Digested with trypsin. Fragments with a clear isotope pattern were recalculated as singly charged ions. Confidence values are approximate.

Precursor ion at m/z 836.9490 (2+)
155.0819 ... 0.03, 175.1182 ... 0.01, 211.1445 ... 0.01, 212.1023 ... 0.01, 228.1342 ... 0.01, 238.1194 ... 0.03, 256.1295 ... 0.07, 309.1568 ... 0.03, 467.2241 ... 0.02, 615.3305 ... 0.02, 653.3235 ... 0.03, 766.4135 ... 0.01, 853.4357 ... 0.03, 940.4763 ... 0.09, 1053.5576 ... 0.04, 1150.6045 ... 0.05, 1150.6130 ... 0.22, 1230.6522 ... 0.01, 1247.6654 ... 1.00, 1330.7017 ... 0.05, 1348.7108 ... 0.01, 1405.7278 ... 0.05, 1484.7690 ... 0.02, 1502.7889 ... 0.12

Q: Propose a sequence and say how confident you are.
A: VAPGTPPLSSISVYER
ID confidence: 99%

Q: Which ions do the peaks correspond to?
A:
int PG: 155.0819
y1: 175.1182
int PL: 211.1445
int PGT-H2O: 238.1194
int PGT: 256.1295
y3: 467.2241
y11-H2O^2+: 615.3305
y5: 653.3235
y6: 766.4135
y7: 853.4357
y8: 940.4763
y9: 1053.5576
y10: 1150.6130
y11-NH3: 1230.6522
y11: 1247.6654
y12-H2O: 1330.7017
y12: 1348.7108
y13: 1405.7278
y14-H2O: 1484.7690
y14: 1502.7889

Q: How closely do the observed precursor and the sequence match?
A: Referenced to the computed m/z of 836.9489, the error is +0.2 ppm.

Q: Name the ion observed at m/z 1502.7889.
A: The peak at m/z 1502.7889 is the ion y14, which here means the last 14 residues (PGTPPLSSISVYER), charge 1+.

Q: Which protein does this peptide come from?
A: Nuclear pore complex protein Nup160 (LOC113501404, A0A7E5WC87, Trichoplusia ni), residues 94 to 109.